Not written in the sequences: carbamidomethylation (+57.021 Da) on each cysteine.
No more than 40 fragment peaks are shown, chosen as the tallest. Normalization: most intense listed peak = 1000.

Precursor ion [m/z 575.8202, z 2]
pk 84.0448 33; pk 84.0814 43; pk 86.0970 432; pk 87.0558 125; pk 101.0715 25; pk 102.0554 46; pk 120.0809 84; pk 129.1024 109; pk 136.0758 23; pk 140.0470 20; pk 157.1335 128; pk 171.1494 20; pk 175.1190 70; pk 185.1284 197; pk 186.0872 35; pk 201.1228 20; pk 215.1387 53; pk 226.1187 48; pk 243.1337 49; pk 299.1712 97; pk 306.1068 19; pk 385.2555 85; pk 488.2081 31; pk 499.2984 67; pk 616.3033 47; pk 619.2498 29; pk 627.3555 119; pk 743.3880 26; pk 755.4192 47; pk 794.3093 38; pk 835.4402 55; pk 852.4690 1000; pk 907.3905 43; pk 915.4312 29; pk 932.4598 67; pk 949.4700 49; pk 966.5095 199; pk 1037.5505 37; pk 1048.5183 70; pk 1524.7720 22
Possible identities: {"IANPQQNPLR": "almost certain, 99%"}
Mods: none
Chemical formula: C49H83N17O15
Calculated monoisotopic mass: 1149.6255 Da
Mass error: +0.3 ppm
Bonds covered: 8 of 9
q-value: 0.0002
Protein match: GAE domain-containing protein (NEMVEDRAFT_v1g102466, A7S2T6)
Location: 156-165
Organism: Nematostella vectensis
Precursor neutral mass: 1149.626 Da
Fragment assignments: y1 at 175.1190 | y3 at 385.2555 | y4 at 499.2984 | y5 at 627.3555 | y6 at 755.4192 | y7 at 852.4690 | y8 at 966.5095 | y9 at 1037.5505 | b2 at 185.1284 | b3 at 299.1712 | y7-17 at 835.4402 | a2 at 157.1335 | internal-AN at 186.0872 | internal-PQ at 226.1187 | immonium Q-17 at 84.0448 | immonium L/I at 86.0970 | immonium N at 87.0558 | immonium Q at 101.0715

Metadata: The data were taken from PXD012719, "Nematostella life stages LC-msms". The sample was taken from Nematostella vectensis. Proteolytic enzyme: trypsin. Data acquired on Q Exactive. These are deconvoluted peaks, so an ion of higher charge, the precursor included, can appear at its 1+ m/z.